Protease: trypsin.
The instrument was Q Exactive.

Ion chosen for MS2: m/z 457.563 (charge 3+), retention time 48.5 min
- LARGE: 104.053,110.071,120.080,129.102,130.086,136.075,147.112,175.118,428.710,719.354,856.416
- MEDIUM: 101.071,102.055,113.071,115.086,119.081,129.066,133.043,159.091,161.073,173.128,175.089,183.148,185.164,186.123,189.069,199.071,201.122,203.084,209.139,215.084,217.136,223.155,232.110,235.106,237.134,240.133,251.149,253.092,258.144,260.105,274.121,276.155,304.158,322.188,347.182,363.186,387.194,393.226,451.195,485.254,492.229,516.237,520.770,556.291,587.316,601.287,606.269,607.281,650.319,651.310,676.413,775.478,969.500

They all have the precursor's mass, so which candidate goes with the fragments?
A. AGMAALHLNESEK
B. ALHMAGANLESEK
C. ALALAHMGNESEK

Selected: A, AGMAALHLNESEK.

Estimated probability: 0.99
Peak annotations: 101.071 a2+; 102.055 Imm-E; 104.053 Imm-M; 110.071 Imm-H; 129.066 b2+; 129.102 y1-H2O+; 130.086 y1-NH3+; 147.112 y1+; 161.073 int(GM-CO); 175.089 int(MA-CO); 189.069 int(GM); 203.084 int(MA); 223.155 int(LH-CO); 232.110 a3+; 251.149 int(LH); 258.144 y2-H2O+; 260.105 b3+; 274.121 int(MAA); 276.155 y2+; 322.188 int(ALH); 363.186 y3+; 393.226 int(AALH); 428.710 y7++; 485.254 y8++; 492.229 y4+; 520.770 y9++; 556.291 y10++; 606.269 y5+; 650.319 y12++; 719.354 y6+; 856.416 y7+; 969.500 y8+